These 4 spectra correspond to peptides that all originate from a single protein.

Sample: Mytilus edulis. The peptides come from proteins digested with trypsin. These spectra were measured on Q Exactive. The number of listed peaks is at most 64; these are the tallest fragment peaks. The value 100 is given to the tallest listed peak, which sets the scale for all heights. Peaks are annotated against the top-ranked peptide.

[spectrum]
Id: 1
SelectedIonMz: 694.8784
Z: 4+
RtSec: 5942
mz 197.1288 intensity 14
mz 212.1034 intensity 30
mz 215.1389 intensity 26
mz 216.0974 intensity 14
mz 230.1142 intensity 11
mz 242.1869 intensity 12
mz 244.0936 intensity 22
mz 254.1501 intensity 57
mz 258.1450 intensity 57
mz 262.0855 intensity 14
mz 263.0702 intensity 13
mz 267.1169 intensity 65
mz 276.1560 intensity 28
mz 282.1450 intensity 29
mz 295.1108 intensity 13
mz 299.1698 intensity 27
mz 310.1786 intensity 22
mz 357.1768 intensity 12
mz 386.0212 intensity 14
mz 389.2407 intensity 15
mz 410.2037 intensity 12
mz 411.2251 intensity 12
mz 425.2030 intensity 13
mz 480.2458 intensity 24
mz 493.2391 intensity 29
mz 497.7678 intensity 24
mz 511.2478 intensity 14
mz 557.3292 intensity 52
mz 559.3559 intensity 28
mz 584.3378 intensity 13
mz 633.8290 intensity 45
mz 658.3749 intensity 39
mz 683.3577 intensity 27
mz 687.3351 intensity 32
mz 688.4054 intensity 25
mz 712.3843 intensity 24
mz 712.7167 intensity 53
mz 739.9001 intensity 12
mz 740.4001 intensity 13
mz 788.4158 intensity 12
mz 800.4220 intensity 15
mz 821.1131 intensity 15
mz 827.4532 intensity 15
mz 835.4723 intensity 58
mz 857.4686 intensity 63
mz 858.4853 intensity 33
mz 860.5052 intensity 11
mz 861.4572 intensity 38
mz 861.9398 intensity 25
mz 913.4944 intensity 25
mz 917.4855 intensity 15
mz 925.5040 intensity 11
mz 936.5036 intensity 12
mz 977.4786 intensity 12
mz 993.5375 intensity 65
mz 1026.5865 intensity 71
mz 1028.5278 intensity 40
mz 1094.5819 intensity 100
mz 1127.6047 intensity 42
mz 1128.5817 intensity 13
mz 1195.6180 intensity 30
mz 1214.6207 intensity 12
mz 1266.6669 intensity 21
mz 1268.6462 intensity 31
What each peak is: 276.1560 [y2 +EK]; 389.2407 [y3 +I]; 557.3292 [y5 +PA]; 658.3749 [y6 +T]; 857.4686 [y8 +AQ]; 497.7678 [y9^2 +H]; 1195.6180 [y11 +SN]; 1266.6669 [y12 +A]; 633.8290 [y12^2]; 683.3577 [y13^2 +V]; 739.9001 [y14^2 +L]; 861.4572 [y16^2 +DQ]; 925.5040 [y17^2 +K]; 712.3843 [y20^3 +TAL]; 258.1450 [y2-H2O]; 282.1450 [b3-H2O]; 410.2037 [b4-H2O]; 511.2478 [b5-H2O]; 299.1698 [int GIQ]; 357.1768 [int DQL]; 411.2251 [int PAIE]; 712.7167 [y20^3 M+1]; 740.4001 [y14^2 M+1]
Top candidate: EGIQTITALKDQLVASNHAQTPAIEK, secure, 99%

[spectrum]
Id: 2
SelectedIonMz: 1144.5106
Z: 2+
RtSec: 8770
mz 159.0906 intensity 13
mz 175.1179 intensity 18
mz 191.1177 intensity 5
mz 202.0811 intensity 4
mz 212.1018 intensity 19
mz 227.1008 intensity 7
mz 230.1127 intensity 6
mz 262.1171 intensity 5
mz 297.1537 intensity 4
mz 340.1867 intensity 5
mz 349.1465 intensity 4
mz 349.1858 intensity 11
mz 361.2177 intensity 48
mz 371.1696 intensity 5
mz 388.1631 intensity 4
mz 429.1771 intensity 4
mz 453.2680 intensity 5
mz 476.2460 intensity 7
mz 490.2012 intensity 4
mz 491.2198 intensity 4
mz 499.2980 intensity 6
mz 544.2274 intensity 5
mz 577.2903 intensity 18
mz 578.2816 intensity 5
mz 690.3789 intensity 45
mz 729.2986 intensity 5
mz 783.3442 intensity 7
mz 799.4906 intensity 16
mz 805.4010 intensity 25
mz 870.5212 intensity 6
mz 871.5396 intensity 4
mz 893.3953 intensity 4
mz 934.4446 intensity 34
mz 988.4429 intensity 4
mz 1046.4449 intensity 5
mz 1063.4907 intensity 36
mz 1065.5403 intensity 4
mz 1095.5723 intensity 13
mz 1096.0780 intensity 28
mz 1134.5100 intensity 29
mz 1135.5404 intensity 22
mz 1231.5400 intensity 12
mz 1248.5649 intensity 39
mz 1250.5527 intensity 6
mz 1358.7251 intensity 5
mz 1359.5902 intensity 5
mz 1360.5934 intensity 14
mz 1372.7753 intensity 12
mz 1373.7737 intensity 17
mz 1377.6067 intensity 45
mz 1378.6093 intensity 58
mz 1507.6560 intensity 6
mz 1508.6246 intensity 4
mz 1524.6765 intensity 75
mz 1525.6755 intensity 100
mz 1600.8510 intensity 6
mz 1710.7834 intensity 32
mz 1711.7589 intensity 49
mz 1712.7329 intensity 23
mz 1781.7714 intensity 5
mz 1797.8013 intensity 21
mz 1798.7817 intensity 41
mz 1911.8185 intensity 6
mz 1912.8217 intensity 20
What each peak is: 175.1179 [y1 +R]; 361.2177 [y3 +SV]; 476.2460 [y4 +D]; 577.2903 [y5 +T]; 690.3789 [y6 +L]; 805.4010 [y7 +D]; 934.4446 [y8 +E]; 1063.4907 [y9 +E]; 1134.5100 [y10 +A]; 1248.5649 [y11 +N]; 1377.6067 [y12 +E]; 1524.6765 [y13 +F]; 1797.8013 [y15 +SW]; 1911.8185 [y16 +N]; 230.1127 [b3 +ASA]; 491.2198 [b5 +FN]; 1046.4449 [y9-NH3]; 1231.5400 [y11-NH3]; 1359.5902 [y12-H2O]; 1360.5934 [y12-NH3]; 1507.6560 [y13-NH3]; 212.1018 [b3-H2O]; 893.3953 [b8-H2O]; 202.0811 [int NS]; 262.1171 [int FN]; 349.1465 [int FNS]; 388.1631 [int NSW]; 159.0906 [Imm-W]; 1378.6093 [y12 M+1]; 1525.6755 [y13 M+1]
Top candidate: ASAFNSWFENAEEDLTDSVR, secure, 99%

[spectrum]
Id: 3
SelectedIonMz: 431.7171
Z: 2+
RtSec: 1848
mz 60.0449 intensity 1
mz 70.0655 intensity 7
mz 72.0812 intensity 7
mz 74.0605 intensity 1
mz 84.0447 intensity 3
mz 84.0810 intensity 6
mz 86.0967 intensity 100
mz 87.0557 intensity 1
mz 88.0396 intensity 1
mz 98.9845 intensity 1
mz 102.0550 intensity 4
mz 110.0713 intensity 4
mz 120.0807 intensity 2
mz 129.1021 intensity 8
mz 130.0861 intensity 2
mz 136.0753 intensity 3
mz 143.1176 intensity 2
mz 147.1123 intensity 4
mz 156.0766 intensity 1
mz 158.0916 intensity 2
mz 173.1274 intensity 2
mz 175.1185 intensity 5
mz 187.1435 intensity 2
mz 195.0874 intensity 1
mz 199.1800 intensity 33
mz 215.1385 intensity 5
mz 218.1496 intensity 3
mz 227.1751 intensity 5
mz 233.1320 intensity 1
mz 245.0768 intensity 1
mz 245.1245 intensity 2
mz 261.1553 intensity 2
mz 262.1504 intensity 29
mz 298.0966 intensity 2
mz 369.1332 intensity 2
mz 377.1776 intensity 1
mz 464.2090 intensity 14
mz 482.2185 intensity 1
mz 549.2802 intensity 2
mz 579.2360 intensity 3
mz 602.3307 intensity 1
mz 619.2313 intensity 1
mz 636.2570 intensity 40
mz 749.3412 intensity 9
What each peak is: 175.1185 [y1 +R]; 262.1504 [y2 +S]; 377.1776 [y3 +D]; 464.2090 [y4 +S]; 579.2360 [y5 +D]; 636.2570 [y6 +G]; 749.3412 [y7 +L]; 227.1751 [b2 +LL]; 158.0916 [y1-NH3]; 245.1245 [y2-NH3]; 619.2313 [y6-NH3]; 199.1800 [a2]; 60.0449 [Imm-S]; 86.0967 [Imm-L/I]; 88.0396 [Imm-D]
Top candidate: LLGDSDSR, secure, 99%

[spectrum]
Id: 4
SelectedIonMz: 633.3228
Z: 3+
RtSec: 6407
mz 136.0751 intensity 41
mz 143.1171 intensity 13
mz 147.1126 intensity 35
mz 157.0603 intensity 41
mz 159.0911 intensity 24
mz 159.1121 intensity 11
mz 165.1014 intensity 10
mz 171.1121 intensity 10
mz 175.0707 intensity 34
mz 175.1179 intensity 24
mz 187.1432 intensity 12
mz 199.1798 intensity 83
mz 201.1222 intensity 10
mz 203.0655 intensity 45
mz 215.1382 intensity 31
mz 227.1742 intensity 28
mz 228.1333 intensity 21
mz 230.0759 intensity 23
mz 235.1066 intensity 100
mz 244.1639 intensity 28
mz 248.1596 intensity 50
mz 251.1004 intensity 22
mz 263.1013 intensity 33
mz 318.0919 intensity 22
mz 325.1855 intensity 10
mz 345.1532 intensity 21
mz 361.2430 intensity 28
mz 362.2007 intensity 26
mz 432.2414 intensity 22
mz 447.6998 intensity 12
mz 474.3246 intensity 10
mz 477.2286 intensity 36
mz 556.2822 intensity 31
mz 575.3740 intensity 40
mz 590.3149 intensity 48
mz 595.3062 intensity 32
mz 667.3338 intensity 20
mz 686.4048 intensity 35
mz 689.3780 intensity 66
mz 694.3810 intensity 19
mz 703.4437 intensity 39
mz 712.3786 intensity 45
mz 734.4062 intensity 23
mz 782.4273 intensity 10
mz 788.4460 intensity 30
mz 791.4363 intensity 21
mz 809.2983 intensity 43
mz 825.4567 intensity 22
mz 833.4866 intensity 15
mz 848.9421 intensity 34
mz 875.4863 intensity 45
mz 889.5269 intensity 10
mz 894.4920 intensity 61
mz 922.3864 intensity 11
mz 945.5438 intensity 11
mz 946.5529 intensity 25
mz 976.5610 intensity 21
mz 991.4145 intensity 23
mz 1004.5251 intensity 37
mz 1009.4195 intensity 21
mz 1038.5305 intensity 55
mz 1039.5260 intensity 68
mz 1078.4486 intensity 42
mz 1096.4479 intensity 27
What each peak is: 147.1126 [y1 +K]; 248.1596 [y2 +T]; 361.2430 [y3 +L]; 474.3246 [y4 +L]; 575.3740 [y5 +T]; 889.5269 [y8 +SVQ]; 976.5610 [y9 +S]; 203.0655 [b2 +SD]; 318.0919 [b3 +D]; 809.2983 [b7]; 922.3864 [b8 +L]; 1009.4195 [b9 +S]; 1096.4479 [b10 +S]; 686.4048 [y6-NH3]; 782.4273 [y14-NH3^2]; 991.4145 [b9-H2O]; 1078.4486 [b10-H2O]; 175.0707 [a2]; 136.0751 [Imm-Y]
Top candidate: SDDYGRDLSSVQTLLTK, secure, 99%

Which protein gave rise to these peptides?
SPTA (MEDL_68699, A0A8S3VPR9).

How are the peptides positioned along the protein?
SDDYGRDLSSVQTLLTK (65-81), EGIQTITALKDQLVASNHAQTPAIEK (95-120), LLGDSDSR (132-139), ASAFNSWFENAEEDLTDSVR (164-183).

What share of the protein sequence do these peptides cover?
Coverage by residue: 71 of 515 (14%).